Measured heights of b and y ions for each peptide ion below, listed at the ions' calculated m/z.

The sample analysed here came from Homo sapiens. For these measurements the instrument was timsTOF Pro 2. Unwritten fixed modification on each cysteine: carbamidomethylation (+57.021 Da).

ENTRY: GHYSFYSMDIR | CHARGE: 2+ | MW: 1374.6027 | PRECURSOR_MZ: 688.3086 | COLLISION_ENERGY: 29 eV
          peak_mz RelativeIntensity               Ion
=====================================================
          288.203               345                y2
          358.151               529                b3
          403.230               729                y3
          445.183               513                b4
          534.270               556                y4
          592.251               556                b5
          621.302               431                y5
          755.315               360                b6
          784.366               427                y6
          842.347               423                b7
          931.434               247                y7
         1018.466               999                y8
         1088.414               427                b9
         1181.530               447                y9
         1201.498               517               b10
END

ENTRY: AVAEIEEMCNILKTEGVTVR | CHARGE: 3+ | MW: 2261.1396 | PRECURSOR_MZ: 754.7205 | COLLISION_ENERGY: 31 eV
          peak_mz RelativeIntensity               Ion
=====================================================
          371.193               845                b4
          445.259               287              y8++
          531.325               691                y5
          613.319               999                b6
          615.364               563             y11++
          660.367               627                y6
          695.380               850             y12++
          742.362               723                b7
          760.900               638             y13++
          761.415               537                y7
          825.421               914             y14++
          866.418               563             b15++
          889.510               351                y8
          889.942               866             y15++
          946.484               760             y16++
         1011.006               521             y17++
         1046.524               648             y18++
END

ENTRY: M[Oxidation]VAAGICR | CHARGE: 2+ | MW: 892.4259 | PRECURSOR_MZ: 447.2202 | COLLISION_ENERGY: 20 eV
          peak_mz RelativeIntensity               Ion
=====================================================
          247.111               422                b2
          318.148               894                b3
          389.185               113                b4
          448.234               647                y3
          505.255               552                y4
          576.292               299                y5
          647.329               999                y6
          719.321               246                b7
          746.398               250                y7
END

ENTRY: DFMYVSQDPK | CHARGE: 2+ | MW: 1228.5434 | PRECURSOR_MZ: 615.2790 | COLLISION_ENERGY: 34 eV
          peak_mz RelativeIntensity               Ion
=====================================================
          244.166               999                y2
          263.103               644                b2
          557.206               478                b4
          574.283               644                y5
          673.352               789                y6
          743.307               152                b6
          836.415               941                y7
          967.455               652                y8
END

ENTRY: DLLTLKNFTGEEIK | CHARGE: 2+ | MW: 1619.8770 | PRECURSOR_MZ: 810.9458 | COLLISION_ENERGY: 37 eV
          peak_mz RelativeIntensity               Ion
=====================================================
          342.202               775                b3
          389.239               878                y3
          443.250               999                b4
          556.334               999                b5
          575.304               563                y5
          676.351               423                y6
          937.463               557                y8
          945.540               557                b8
         1046.588               884                b9
         1065.557               884                y9
         1178.642               839               y10
         1232.652               205               b11
         1279.689               141               y11
         1361.695               788               b12
         1474.779               512               b13
END

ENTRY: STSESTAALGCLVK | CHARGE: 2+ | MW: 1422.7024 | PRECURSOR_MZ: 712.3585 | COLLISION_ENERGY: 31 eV
          peak_mz RelativeIntensity               Ion
=====================================================
          276.119               360                b3
          359.265               305                y3
          405.162               233                b4
          492.194               461                b5
          519.296               830                y4
          576.317               999                y5
          593.241               491                b6
          664.278               117                b7
          689.401               545                y6
          735.316               402                b8
          760.439               449                y7
          831.476               278                y8
          848.400               387                b9
          905.421               136               b10
          932.523               211                y9
         1019.555               434               y10
         1148.598               322               y11
         1178.536               208               b12
         1235.630               302               y12
         1277.604               208               b13
END

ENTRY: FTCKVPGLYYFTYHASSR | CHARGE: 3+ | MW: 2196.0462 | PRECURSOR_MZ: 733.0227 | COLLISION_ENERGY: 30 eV
          peak_mz RelativeIntensity               Ion
=====================================================
          249.123                79                b2
          349.183               413                y3
          409.154               312                b3
          411.199               781              y7++
          420.220               454                y4
          452.241               544              b8++
          484.733               176              y8++
          537.249               631                b4
          615.305               530             b10++
          636.317               173                b5
          688.839               590             b11++
          720.342               312                y6
          732.849               567             y12++
          733.370               856                b6
          739.363               274             b12++
          781.375               601             y13++
          790.392               443                b7
          821.390               477                y7
          830.910               838             y14++
          889.424               293             b14++
          894.957               559             y15++
          903.476               161                b8
          924.943               751             b15++
          968.458               999                y8
          968.459               443             b16++
         1066.539               263                b9
         1131.522               387                y9
         1294.585               240               y10
END

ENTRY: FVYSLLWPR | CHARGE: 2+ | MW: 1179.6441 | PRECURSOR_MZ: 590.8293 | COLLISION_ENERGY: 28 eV
          peak_mz RelativeIntensity               Ion
=====================================================
          272.172               482                y2
          458.251               768                y3
          571.335               346                y4
          684.419               349                y5
          771.451               999                y6
          934.515               703                y7
END

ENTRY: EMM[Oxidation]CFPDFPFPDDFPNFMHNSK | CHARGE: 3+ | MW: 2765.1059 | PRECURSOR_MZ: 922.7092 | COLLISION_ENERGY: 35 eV
          peak_mz RelativeIntensity               Ion
=====================================================
          561.263               519              y9++
          568.156               506                b4
          618.777               550             y10++
          724.817               866             y12++
          798.351               544             y13++
          812.278               632                b6
          846.877               677             y14++
          920.412               746             y15++
          974.451               582                y8
          977.925               468             y16++
         1026.451               999             y17++
         1074.373               367                b8
         1099.986               683             y18++
         1121.520               379                y9
         1180.001               341             y19++
         1318.494               310               b10
END